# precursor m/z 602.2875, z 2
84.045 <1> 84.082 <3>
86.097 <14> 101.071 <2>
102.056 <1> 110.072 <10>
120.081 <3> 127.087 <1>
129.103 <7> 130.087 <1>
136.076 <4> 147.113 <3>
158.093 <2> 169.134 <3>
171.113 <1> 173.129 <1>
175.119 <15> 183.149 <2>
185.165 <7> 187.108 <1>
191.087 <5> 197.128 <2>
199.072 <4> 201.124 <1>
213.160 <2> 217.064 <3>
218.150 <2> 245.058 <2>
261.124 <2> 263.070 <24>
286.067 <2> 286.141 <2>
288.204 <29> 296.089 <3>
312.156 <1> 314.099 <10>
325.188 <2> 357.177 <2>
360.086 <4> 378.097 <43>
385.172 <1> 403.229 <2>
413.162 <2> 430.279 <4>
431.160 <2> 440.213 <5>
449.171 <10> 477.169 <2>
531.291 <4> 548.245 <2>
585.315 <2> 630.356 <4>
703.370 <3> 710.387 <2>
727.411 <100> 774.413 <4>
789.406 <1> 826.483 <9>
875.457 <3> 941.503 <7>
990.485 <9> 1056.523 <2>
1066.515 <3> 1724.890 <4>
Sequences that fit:
1) M(ox)DDVPVQDIR: secure, 99%
Mods: oxidation on M1
Monoisotopic mass: 1202.5601 Da
Precursor mass error: +0.3 ppm
Explained intensity: 74%
Cleavages seen: 9 of 9
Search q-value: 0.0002
Source protein: ATP synthase subunit alpha (atpA, A0ABY3Z0A8)
Residues: 457-466
Species: Streptomyces rimosus
Neutral mass: 1202.560 Da
Residues whose order the peaks leave open: none
Peak assignments: imm Q-NH3 (84.045), imm L/I (86.097), imm Q (101.071), y(1)-NH3 (158.093), internal-VP-CO (169.134), y(1) (175.119), internal-VP (197.128), b(2)-CH4SO (199.072), b(2)-H2O (245.058), b(2) (263.070), y(2) (288.204), internal-DVP (312.156), b(3)-CH4SO (314.099), internal-PVQ (325.188), internal-QDI (357.177), b(3)-H2O (360.086), b(3) (378.097), y(3) (403.229), internal-PVQD (440.213), a(4) (449.171), b(4) (477.169), y(4) (531.291), y(5) (630.356), y(6)-NH3 (710.387), y(6) (727.411), y(7) (826.483), y(8) (941.503), y(9) (1056.523)

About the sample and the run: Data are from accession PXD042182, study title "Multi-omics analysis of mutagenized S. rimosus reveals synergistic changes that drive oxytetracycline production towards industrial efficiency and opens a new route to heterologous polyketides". The biological source of the sample is Streptomyces rimosus subsp. rimosus. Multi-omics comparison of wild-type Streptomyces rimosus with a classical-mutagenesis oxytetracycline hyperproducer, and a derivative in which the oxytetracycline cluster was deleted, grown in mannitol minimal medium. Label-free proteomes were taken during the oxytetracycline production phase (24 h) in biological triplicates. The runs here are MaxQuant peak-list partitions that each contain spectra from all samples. Conditions of this sample: material: cells. Enzyme: trypsin. MS used: Q Exactive HF. Note that fragments of known charge are reported as if singly charged.